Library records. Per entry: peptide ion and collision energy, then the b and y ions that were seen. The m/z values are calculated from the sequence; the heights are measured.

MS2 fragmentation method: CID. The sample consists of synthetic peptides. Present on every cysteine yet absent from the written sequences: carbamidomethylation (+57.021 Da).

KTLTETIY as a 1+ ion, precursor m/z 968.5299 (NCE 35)
343.234	1	b3
444.282	2	b4
573.324	12	b5
674.372	13	b6
787.456	100	b7

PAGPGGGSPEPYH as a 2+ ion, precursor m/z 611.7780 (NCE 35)
226.119	10	b3
319.140	5	y2
323.171	2	b4
365.164	44	y6++
380.193	8	b5
416.193	63	y3
437.214	9	b6
494.236	7	b7
499.222	46	y10++
527.733	100	y11++
545.235	5	y4
563.252	33	y12++
581.268	16	b8
642.288	51	y5
678.321	2	b9
729.320	15	y6
786.342	19	y7
807.363	56	b10
843.363	21	y8
900.385	17	y9
904.416	3	b11
997.437	34	y10
1054.459	40	y11
1067.479	46	b12
1125.496	7	y12

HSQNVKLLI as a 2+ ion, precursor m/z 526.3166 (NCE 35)
225.098	14	b2
245.186	18	y2
353.157	14	b3
358.270	4	y3
404.227	57	b7++
460.769	100	b8++
467.200	7	b4
486.365	11	y4
566.268	43	b5
694.363	29	b6
699.476	4	y6
807.447	21	b7
827.535	7	y7
914.567	11	y8
920.531	7	b8

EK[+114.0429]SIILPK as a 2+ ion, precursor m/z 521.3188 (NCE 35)
235.670	1	y4++
244.166	100	y2
286.656	3	b4++
292.213	1	y5++
335.729	3	y6++
357.250	71	y3
372.188	17	b2
399.740	6	b6++
448.266	4	b7++
456.797	10	y7++
459.220	12	b3
470.334	32	y4
572.304	7	b4
583.418	11	y5
670.450	50	y6
685.388	17	b5
798.472	27	b6
895.525	7	b7
912.588	2	y7

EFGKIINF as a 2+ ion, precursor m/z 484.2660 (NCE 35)
166.086	29	y1
277.118	4	b2
280.129	100	y2
393.213	23	y3
401.727	5	b7++
462.235	2	b4
506.297	49	y4
634.392	2	y5
688.403	6	b6
691.414	16	y6
802.446	6	b7

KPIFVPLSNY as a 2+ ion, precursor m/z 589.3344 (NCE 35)
182.081	20	y1
226.155	27	b2
296.124	40	y2
339.239	47	b3
341.718	7	b6++
383.156	40	y3
486.307	67	b4
496.240	7	y4
498.797	53	b9++
593.293	20	y5
692.361	47	y6
795.513	100	b7
839.430	13	y7
882.545	80	b8
996.588	60	b9

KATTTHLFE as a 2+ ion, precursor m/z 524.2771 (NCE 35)
200.139	3	b2
201.621	1	b4++
295.129	35	y2
301.187	2	b3
320.674	8	b6++
377.216	33	b7++
402.235	3	b4
408.213	7	y3
424.711	3	y7++
450.751	100	b8++
460.230	5	y8++
503.282	12	b5
545.272	6	y4
640.341	27	b6
646.320	6	y5
747.367	5	y6
753.425	56	b7
848.415	12	y7
900.494	6	b8
919.452	21	y8

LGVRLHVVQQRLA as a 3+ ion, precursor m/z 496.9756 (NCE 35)
171.113	4	b2
203.139	2	y2
308.182	3	y5++
338.716	59	b6++
357.716	9	y6++
359.240	6	y3
388.250	100	b7++
407.251	10	y7++
426.282	9	b4
437.785	54	b8++
475.780	36	y8++
487.299	26	y4
501.814	1	b9++
532.322	1	y9++
539.366	8	b5
565.843	4	b10++
610.373	6	y10++
615.357	99	y5
643.894	5	b11++
659.907	10	y11++
676.425	53	b6
688.418	38	y12++
700.436	4	b12++
714.426	74	y6
775.494	19	b7
813.494	12	y7
874.562	5	b8

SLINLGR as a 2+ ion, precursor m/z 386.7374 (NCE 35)
201.123	40	b2
232.140	9	y2
286.679	15	y5++
314.207	13	b3
343.221	2	y6++
345.224	6	y3
428.250	3	b4
459.267	38	y4
541.334	4	b5
572.352	100	y5

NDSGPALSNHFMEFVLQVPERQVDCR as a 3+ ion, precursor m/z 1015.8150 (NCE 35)
335.150	29	y2
417.206	2	y6++
497.223	2	b10++
530.254	3	y8++
579.788	3	y9++
636.277	3	b12++
643.817	3	y10++
655.305	5	b7
677.304	2	y5
700.799	3	b13++
742.337	3	b8
749.893	6	y12++
774.333	3	b14++
823.428	6	y13++
823.867	13	b15++
833.405	3	y6
856.380	2	b9
887.949	6	y14++
944.438	3	b17++
953.469	10	y15++
962.447	6	y7
993.438	6	b10
993.973	6	b18++
1042.499	3	b19++
1059.500	3	y8
1095.533	19	y17++
1140.507	5	b11
1152.554	22	y18++
1196.070	100	y19++
1252.612	32	y20++
1271.547	2	b12
1288.131	2	y21++
1298.634	3	b23++
1336.657	19	y22++
1356.148	92	b24++
1365.168	10	y23++
1399.711	2	y11
1400.590	5	b13
1408.684	6	y24++
1646.727	2	b15